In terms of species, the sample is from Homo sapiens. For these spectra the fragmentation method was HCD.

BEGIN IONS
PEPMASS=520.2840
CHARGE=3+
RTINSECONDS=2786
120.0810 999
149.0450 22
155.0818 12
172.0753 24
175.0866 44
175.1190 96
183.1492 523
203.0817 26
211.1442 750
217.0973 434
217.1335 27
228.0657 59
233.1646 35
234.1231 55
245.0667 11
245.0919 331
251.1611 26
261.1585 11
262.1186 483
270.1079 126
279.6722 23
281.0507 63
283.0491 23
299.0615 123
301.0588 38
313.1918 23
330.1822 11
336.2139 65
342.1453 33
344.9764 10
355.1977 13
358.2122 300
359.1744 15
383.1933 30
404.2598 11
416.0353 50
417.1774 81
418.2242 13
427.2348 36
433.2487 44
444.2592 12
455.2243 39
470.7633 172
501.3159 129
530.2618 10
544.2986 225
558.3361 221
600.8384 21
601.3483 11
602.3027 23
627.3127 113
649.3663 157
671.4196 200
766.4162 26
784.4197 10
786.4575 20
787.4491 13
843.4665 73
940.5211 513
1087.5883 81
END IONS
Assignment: FNPLFPGDLGPTKR
Assignment confidence: very strong, 99%
Alternative assignments: none in contention
Elemental formula: C73H111N19O19; Theoretical neutral mass: 1557.8304 Da; Backbone bonds with an ion: 10 of 13; From protein: Ras and Rab interactor 1 (RIN1, Q13671); Species: Homo sapiens; Precursor neutral mass: 1557.830 Da
Annotated peaks: {"imm(F)": 120.0810, "internal-PG": 155.0818, "y1": 175.1190, "internal-PL-CO": 183.1492, "internal-PL": 211.1442, "internal-LF-CO": 233.1646, "a2": 234.1231, "b2-NH3": 245.0919, "y4^2+": 251.1611, "internal-LF": 261.1585, "b2": 262.1186, "internal-PGD": 270.1079, "y5^2+": 279.6722, "y6^2+": 336.2139, "b3-NH3": 342.1453, "internal-PLF": 358.2122, "b3": 359.1744, "internal-PGDL": 383.1933, "y3": 404.2598, "internal-FPGD": 417.1774, "y12^3+": 433.2487, "b4-NH3": 455.2243, "y9^2+": 470.7633, "y4": 501.3159, "y10^2+": 544.2986, "y5": 558.3361, "y11^2+": 600.8384, "b5-NH3": 602.3027, "internal-PLFPGD": 627.3127, "y12^2+": 649.3663, "y6": 671.4196, "y8": 843.4665, "y9": 940.5211, "y10": 1087.5883}